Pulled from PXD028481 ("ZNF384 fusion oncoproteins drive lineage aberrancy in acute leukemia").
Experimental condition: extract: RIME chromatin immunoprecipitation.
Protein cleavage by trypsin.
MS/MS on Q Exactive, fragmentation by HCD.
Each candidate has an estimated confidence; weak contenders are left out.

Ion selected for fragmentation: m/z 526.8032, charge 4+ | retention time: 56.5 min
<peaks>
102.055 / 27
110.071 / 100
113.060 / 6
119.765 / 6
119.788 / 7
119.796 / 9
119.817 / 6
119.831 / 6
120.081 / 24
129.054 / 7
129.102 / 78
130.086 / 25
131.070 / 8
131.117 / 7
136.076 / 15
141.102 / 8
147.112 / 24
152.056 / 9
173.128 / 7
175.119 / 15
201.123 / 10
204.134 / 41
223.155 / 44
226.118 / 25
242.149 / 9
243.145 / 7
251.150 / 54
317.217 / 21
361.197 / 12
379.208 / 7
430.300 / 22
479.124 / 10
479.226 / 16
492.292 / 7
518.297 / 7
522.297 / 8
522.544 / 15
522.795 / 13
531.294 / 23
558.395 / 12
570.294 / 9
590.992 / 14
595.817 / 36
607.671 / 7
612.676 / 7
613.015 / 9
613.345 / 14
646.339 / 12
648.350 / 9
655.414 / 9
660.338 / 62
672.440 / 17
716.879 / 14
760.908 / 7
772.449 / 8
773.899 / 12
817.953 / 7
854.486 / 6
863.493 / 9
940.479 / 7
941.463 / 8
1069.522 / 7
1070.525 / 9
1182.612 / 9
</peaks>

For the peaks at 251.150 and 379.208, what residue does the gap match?
The separation is 128.058, consistent with glutamine (Q) at residue mass 128.059.

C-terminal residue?
Lysine (K)

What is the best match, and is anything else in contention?
HLQLAIRNDEELNKLLGK [0.99]

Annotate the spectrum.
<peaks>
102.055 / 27 immonium E
110.071 / 100 immonium H
113.060 / 6 ?
119.765 / 6 ?
119.788 / 7 ?
119.796 / 9 ?
119.817 / 6 ?
119.831 / 6 ?
120.081 / 24 ?
129.054 / 7 ?
129.102 / 78 y_1-H2O
130.086 / 25 y_1-NH3
131.070 / 8 ?
131.117 / 7 ?
136.076 / 15 ?
141.102 / 8 ?
147.112 / 24 y_1
152.056 / 9 ?
173.128 / 7 ?
175.119 / 15 ?
201.123 / 10 ?
204.134 / 41 y_2
223.155 / 44 a_2
226.118 / 25 ?
242.149 / 9 internal-LQ
243.145 / 7 internal-NK
251.150 / 54 b_2
317.217 / 21 y_3
361.197 / 12 b_3-H2O
379.208 / 7 b_3
430.300 / 22 y_4
479.124 / 10 ?
479.226 / 16 ?
492.292 / 7 b_4
518.297 / 7 ?
522.297 / 8 prec-H2O⁴⁺
522.544 / 15 prec-NH3⁴⁺
522.795 / 13 prec-NH3⁴⁺+i
531.294 / 23 b_9²⁺
558.395 / 12 y_5
570.294 / 9 ?
590.992 / 14 ?
595.817 / 36 b_10²⁺
607.671 / 7 ?
612.676 / 7 ?
613.015 / 9 ?
613.345 / 14 ?
646.339 / 12 ?
648.350 / 9 ?
655.414 / 9 y_6-NH3
660.338 / 62 b_11²⁺
672.440 / 17 y_6
716.879 / 14 b_12²⁺
760.908 / 7 ?
772.449 / 8 ?
773.899 / 12 b_13²⁺
817.953 / 7 ?
854.486 / 6 y_15-H2O²⁺
863.493 / 9 y_15²⁺
940.479 / 7 ?
941.463 / 8 ?
1069.522 / 7 ?
1070.525 / 9 ?
1182.612 / 9 ?
</peaks>